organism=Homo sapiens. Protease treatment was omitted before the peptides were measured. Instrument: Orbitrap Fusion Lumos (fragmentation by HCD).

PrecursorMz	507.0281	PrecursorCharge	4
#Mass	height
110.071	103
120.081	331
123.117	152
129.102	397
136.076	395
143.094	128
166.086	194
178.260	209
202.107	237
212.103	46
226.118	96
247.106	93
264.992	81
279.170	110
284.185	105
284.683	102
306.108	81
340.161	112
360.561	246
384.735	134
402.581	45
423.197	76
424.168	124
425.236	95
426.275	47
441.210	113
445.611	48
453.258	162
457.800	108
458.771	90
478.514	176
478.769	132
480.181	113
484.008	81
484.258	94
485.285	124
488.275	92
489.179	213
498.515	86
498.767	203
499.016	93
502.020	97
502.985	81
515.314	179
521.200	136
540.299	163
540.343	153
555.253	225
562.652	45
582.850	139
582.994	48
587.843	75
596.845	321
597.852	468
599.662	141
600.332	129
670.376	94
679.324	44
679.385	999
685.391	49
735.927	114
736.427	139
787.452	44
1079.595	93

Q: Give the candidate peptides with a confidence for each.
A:
1. NPQNTIYDAKRFIGKIF, probability 0.99

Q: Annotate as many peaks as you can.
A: [(120.08, "imm F"), (136.08, "imm Y"), (166.09, "y1"), (212.10, "b2"), (279.17, "y2"), (340.16, "b3"), (360.56, "y9 3+"), (441.21, "internal PQNT"), (453.26, "y11 3+"), (478.51, "y16 4+"), (478.77, "y16 4+ isotope"), (540.34, "y9 2+"), (555.25, "b5"), (562.65, "y14 3+"), (597.85, "y10 2+"), (670.38, "y11-H2O 2+"), (679.39, "y11 2+"), (735.93, "y12 2+"), (736.43, "y12 2+ isotope")]